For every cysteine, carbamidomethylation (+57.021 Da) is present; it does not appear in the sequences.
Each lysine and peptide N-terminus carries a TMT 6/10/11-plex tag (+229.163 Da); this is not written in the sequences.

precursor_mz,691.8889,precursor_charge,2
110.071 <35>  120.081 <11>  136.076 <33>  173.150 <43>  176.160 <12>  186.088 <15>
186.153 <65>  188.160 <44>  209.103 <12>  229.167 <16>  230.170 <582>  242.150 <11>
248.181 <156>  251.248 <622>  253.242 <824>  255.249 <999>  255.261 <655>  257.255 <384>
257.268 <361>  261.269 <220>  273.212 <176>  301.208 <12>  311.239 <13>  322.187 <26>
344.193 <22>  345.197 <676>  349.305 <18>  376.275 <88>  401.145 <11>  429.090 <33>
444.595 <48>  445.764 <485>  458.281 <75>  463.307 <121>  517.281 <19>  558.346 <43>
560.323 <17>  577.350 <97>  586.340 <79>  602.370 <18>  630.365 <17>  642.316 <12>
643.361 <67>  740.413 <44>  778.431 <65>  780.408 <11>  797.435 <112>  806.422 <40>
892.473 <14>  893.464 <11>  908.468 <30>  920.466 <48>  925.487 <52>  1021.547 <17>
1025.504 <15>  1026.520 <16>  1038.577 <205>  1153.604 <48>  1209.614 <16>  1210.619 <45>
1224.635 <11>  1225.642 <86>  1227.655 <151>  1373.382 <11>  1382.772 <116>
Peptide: N(+0.98)LQGYNSK (99%)
Chemical formula: C55[13C]8H101N13[15N]2O19
Mass error: +1.8 ppm
Intensity explained: 31%
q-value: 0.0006
Neutral mass: 1381.763 Da
Fragment matches: immonium Y 136.08 | intact tag 230.17 | b1 345.20 | y1 376.28 | b2 458.28 | y2 463.31 | a3 558.35 | y3-NH3 560.32 | y3 577.35 | b3 586.34 | b4 643.36 | y4 740.41 | a5 778.43 | y5-NH3 780.41 | y5 797.44 | b5 806.42 | a6 892.47 | y6-NH3 908.47 | b6 920.47 | y6 925.49 | y7-NH3 1021.55 | y7 1038.58 | prec 1382.77

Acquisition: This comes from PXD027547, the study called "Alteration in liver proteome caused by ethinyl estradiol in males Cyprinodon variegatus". Species: Cyprinodon variegatus. Cleavage enzyme: trypsin. Analysis was carried out on LTQ Orbitrap Elite.